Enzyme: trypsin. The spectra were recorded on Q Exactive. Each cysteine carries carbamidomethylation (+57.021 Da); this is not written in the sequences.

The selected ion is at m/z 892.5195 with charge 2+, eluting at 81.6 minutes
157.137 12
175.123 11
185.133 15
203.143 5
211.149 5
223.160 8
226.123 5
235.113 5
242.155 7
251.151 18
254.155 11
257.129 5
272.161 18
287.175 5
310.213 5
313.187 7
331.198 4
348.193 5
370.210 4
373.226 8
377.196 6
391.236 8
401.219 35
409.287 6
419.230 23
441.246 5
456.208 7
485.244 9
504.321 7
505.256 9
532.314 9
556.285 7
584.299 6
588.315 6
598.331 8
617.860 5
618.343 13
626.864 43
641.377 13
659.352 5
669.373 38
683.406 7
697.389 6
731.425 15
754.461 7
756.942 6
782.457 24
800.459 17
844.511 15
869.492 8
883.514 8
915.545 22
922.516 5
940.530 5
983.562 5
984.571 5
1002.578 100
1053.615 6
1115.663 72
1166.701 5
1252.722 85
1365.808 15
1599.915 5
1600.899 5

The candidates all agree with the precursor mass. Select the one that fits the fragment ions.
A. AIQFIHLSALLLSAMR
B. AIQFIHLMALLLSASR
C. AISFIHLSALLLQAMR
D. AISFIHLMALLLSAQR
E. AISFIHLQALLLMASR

C

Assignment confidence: 99%
Identified fragments: 377.196 = y3; 505.256 = y4; 618.343 = y5; 731.425 = y6; 844.511 = y7; 915.545 = y8; 1002.578 = y9; 1115.663 = y10; 1252.722 = y11; 626.864 = y11^2; 1365.808 = y12; 683.406 = y12^2; 756.942 = y13^2; 1599.915 = y14; 800.459 = y14^2; 272.161 = b3; 419.230 = b4; 532.314 = b5; 669.373 = b6; 782.457 = b7; 869.492 = b8; 940.530 = b9; 1053.615 = b10; 1166.701 = b11; 984.571 = y9-18; 617.860 = y11-18^2; 401.219 = b4-18; 922.516 = b9-18; 391.236 = a4; 504.321 = a5; 641.377 = a6; 754.461 = a7; 883.514 = precursor-18^2; 157.137 = internal AL-28; 185.133 = internal AL; 223.160 = internal IH-28; 235.113 = internal SF; 242.155 = internal LQ; 251.151 = internal IH; 313.187 = internal LQA; 348.193 = internal ISF; 485.244 = internal SFIH; 1600.899 = y14 iso1